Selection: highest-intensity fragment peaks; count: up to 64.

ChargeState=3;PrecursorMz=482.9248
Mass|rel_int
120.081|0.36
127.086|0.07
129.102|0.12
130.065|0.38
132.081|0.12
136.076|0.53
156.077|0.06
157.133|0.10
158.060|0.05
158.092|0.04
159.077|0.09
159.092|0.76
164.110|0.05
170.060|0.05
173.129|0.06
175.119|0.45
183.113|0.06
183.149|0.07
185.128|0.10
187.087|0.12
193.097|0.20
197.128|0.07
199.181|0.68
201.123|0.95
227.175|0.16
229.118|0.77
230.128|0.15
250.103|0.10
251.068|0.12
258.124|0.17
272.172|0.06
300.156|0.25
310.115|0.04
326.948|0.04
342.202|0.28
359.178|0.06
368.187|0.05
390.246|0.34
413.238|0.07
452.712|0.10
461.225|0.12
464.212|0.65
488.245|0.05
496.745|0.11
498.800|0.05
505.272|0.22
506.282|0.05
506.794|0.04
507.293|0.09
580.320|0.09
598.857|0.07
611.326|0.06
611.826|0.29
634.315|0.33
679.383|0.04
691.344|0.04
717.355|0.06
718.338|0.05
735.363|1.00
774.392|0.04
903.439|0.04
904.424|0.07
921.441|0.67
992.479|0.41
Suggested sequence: ILDLAWTEDSKR
Estimated confidence: firm
Also possible: none
PTMs: none
Formula: C64H103N17O21
Calculated monoisotopic mass: 1445.7514 Da
Precursor mass error: +0.8 ppm
Share of listed intensity explained: 67%
Bond coverage: 9 of 11
Neutral mass: 1445.753 Da
Labelled peaks: 157.133 [internal-LA-CO], 158.092 [y1-NH3], 159.092 [immonium W], 175.119 [y1], 185.128 [internal-LA], 199.181 [a2], 201.123 [internal-LD-CO], 227.175 [b2], 229.118 [internal-LD], 230.128 [internal-AW-CO], 258.124 [internal-AW], 300.156 [internal-DLA], 342.202 [b3], 359.178 [y6-H2O^2+], 368.187 [y6^2+], 390.246 [y3], 413.238 [internal-LDLA], 452.712 [y7-NH3^2+], 461.225 [y7^2+], 488.245 [y4-NH3], 496.745 [y8^2+], 505.272 [y4], 634.315 [y5], 717.355 [y6-H2O], 718.338 [y6-NH3], 735.363 [y6], 903.439 [y7-H2O], 904.424 [y7-NH3], 921.441 [y7], 992.479 [y8]

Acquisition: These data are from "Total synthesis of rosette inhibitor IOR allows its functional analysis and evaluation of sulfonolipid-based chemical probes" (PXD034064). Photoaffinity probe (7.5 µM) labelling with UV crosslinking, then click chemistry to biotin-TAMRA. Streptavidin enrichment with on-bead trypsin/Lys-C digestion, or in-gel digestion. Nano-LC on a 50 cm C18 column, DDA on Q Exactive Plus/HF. Peptides were generated by digestion with trypsin.